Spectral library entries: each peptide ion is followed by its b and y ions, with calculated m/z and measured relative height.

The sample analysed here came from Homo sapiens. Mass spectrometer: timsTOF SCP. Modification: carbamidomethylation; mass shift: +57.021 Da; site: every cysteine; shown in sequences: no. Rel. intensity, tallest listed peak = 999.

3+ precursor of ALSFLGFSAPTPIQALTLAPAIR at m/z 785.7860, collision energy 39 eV
(1263.778 408) (y12); (1053.641 371) (y10); (925.583 584) (y9); (854.546 471) (y8); (823.435 597) (b8); (810.478 603) (y16++);
(741.462 879) (y7); (736.403 666) (b7); (731.443 654) (y14++); (640.414 572) (y6); (632.393 672) (y12++); (589.334 383) (b6);
(532.313 352) (b5); (527.330 999) (y5); (527.324 792) (y10++); (456.293 779) (y4); (419.229 346) (b4)

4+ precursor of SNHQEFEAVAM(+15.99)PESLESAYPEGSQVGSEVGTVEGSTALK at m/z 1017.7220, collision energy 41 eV
(1504.149 724) (b28++); (1190.626 425) (y12); (1083.532 406) (y22++); (1068.963 287) (b19++); (1061.584 368) (y11); (962.515 393) (y10);
(951.912 337) (b17++); (908.396 400) (b16++); (804.446 362) (y8); (705.378 468) (y7); (630.769 568) (b11++); (576.335 62) (y6);
(557.252 999) (b10++); (372.159 699) (b6++)

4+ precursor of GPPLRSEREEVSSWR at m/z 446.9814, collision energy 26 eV
(763.373 318) (y6); (737.394 387) (b7); (712.860 914) (b13++); (710.850 635) (y11++); (634.331 589) (y5); (632.799 999) (y10++);
(625.828 775) (b11++); (535.262 511) (y4); (448.230 565) (y3); (447.251 743) (b8++); (361.198 558) (y2)

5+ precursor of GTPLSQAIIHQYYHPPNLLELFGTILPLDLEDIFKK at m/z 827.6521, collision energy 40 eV
(1217.678 386) (y10); (1120.625 325) (y9); (892.514 340) (y7); (665.884 734) (y11++); (650.387 454) (y5); (609.342 999) (y10++);
(535.360 696) (y4); (422.276 772) (y3)

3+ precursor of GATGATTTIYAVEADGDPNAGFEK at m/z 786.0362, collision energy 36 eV
(1348.602 235) (y13); (1249.533 295) (y12); (1120.491 385) (y11); (1107.568 397) (b12); (1049.453 451) (y10); (1008.500 403) (b11);
(937.463 427) (b10); (934.427 644) (y9); (877.405 439) (y8); (774.399 470) (b9); (762.378 632) (y7); (674.804 523) (y13++);
(661.315 439) (b8); (625.270 716) (y12++); (560.749 999) (y11++); (551.282 355) (y5); (525.230 795) (y10++); (480.245 343) (y4);
(423.224 541) (y3)

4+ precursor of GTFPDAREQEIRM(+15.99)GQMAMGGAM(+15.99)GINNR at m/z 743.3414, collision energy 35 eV
(1131.506 356) (b10); (1033.466 999) (b18++); (905.426 408) (y9); (866.907 921) (b15++); (791.383 695) (y7); (745.363 739) (b7);
(720.346 678) (y6); (573.310 87) (y5); (453.217 921) (y9++); (403.205 799) (y3); (403.198 764) (b4); (360.677 669) (y6++);
(306.145 825) (b3)

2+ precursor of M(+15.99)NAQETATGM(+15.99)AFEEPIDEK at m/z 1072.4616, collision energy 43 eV
(863.356 495) (b8); (859.404 637) (y7); (762.309 672) (b7); (730.362 787) (y6); (691.272 716) (b6); (601.319 999) (y5);
(590.224 981) (b5); (461.181 690) (b4); (391.182 486) (y3); (276.155 778) (y2)

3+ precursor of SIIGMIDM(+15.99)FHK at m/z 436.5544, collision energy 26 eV
(994.448 483) (y8); (937.427 737) (y7); (806.387 540) (y6); (693.302 622) (y5); (578.276 843) (y4); (554.270 982) (y9++);
(497.728 852) (y8++); (469.217 999) (y7++); (431.240 393) (y3)

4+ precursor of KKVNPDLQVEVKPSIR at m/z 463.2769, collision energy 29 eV
(927.562 476) (y8); (828.494 540) (y7); (795.472 163) (b7); (738.433 256) (b13++); (699.451 58) (y6); (682.388 314) (b6);
(600.383 436) (y5); (584.856 633) (y10++); (567.361 534) (b5); (528.314 784) (y9++); (472.288 273) (y4); (464.285 999) (y8++);
(288.203 505) (y2)

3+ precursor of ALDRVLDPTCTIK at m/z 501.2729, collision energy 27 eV
(834.403 285) (y7); (783.436 518) (b7); (719.376 496) (y6); (668.409 729) (b6); (659.345 992) (y11++); (622.323 285) (y5);
(555.325 315) (b5); (521.275 661) (y4); (456.257 150) (b4); (361.245 999) (y3); (360.191 466) (y6++)

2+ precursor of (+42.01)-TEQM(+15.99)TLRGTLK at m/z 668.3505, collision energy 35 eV
(1189.588 523) (b10); (1076.504 611) (b9); (1063.593 547) (y9); (975.456 753) (b8); (935.534 999) (y8); (918.435 642) (b7);
(788.499 396) (y7); (687.451 491) (y6); (649.250 404) (b5); (574.367 491) (y5); (548.202 666) (b4); (401.167 848) (b3);
(260.197 563) (y2)

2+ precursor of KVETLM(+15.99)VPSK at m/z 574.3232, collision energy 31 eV
(1019.544 999) (y9); (1001.534 438) (b9); (920.476 370) (y8); (817.449 807) (b7); (791.433 725) (y7); (718.380 506) (b6);
(690.385 493) (y6); (577.301 335) (y5); (571.345 527) (b5); (458.261 150) (b4); (430.266 671) (y4); (357.213 322) (b3);
(331.198 807) (y3)

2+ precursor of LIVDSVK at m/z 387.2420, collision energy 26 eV
(660.393 407) (y6); (627.371 380) (b6); (547.309 999) (y5); (448.240 575) (y4); (333.213 631) (y3)

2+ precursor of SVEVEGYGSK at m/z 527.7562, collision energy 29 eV
(868.405 71) (y8); (739.362 999) (y7); (640.294 488) (y6); (511.251 425) (y5); (454.230 669) (y4); (291.166 543) (y3)